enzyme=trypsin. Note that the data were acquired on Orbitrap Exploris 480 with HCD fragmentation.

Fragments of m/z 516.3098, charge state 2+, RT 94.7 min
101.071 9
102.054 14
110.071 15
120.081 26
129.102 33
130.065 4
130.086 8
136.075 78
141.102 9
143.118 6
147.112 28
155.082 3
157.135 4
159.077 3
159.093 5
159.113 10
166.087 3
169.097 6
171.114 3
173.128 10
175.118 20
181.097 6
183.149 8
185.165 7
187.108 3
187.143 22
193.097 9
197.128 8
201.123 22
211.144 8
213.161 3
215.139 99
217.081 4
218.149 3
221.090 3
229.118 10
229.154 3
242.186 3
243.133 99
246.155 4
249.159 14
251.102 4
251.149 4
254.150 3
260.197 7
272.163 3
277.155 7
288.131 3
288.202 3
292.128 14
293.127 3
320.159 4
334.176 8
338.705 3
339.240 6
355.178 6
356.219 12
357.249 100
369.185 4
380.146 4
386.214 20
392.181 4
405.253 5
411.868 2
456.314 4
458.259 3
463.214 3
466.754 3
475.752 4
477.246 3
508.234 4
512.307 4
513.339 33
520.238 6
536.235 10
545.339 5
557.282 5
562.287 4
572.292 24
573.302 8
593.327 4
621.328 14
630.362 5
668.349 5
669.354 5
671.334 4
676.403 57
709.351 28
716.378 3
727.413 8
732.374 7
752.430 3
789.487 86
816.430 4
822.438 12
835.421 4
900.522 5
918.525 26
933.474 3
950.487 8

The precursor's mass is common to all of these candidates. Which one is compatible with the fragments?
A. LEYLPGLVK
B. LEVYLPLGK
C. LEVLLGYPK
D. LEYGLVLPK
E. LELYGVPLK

E = LELYGVPLK.

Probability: 99%
Peak labels: {"102.054": "imm. E", "129.102": "y_1-H2O", "130.086": "y_1-NH3", "136.075": "imm. Y", "147.112": "y_1", "183.149": "int. PL-CO", "193.097": "int. YG-CO", "197.128": "int. VP", "211.144": "int. PL", "215.139": "a_2", "221.090": "int. YG", "243.133": "b_2", "249.159": "int. LY-CO", "254.150": "int. GVP", "260.197": "y_2", "277.155": "int. LY", "320.159": "int. YGV", "334.176": "int. LYG", "338.705": "y_6^2", "339.240": "y_3-H2O", "356.219": "b_3", "357.249": "y_3", "456.314": "y_4", "513.339": "y_5", "676.403": "y_6", "789.487": "y_7", "900.522": "y_8-H2O", "918.525": "y_8"}
Looks chimeric with: LKTDYVDLYQIHWPNR, charge 4, m/z 516.02; its peaks: y_1 175.118, b_2 242.186, y_3 386.214, b_4 458.259, y_4 572.292, b_5 621.328, y_5 709.351, y_6 822.438, b_7 835.421, y_7 950.487